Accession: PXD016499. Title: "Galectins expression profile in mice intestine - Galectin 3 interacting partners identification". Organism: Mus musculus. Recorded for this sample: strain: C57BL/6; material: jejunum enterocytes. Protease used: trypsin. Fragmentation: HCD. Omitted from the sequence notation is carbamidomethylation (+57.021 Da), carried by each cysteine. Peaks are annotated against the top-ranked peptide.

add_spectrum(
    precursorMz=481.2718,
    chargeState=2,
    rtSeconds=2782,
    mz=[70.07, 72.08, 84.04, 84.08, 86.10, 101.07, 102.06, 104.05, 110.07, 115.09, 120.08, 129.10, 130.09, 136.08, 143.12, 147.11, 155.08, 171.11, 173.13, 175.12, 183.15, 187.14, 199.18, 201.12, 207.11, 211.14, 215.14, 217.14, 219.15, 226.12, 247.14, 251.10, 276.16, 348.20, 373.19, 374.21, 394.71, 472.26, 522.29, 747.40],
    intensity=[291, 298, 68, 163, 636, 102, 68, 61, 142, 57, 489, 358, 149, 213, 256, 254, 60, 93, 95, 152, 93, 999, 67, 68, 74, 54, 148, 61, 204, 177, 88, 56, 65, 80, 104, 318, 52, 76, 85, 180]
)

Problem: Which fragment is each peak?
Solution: 147.11: y1, 276.16: y2, 522.29: y4, 747.40: y6, 374.21: y6^2, 215.14: b2, 129.10: y1-H2O, 130.09: y1-NH3, 187.14: a2, 183.15: internal-LP-CO, 211.14: internal-LP, 219.15: internal-FV-CO, 226.12: internal-PQ, 247.14: internal-FV, 373.19: internal-PQF, 472.26: internal-PQFV, 70.07: immonium P, 72.08: immonium V, 84.04: immonium E-H2O, 84.08: immonium K-NH3, 86.10: immonium L/I, 101.07: immonium Q, 102.06: immonium E, 120.08: immonium F

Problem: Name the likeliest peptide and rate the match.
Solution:
1. TLPQFVEK (confident)

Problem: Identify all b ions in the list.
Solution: b2.

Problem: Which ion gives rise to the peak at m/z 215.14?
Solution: It is b2 at m/z 215.14: the first 2 residues (TL), charge 1+.

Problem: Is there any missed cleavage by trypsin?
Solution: No missed cleavages.

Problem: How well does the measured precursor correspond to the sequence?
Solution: Calc. m/z 481.2713, error +1.1 ppm.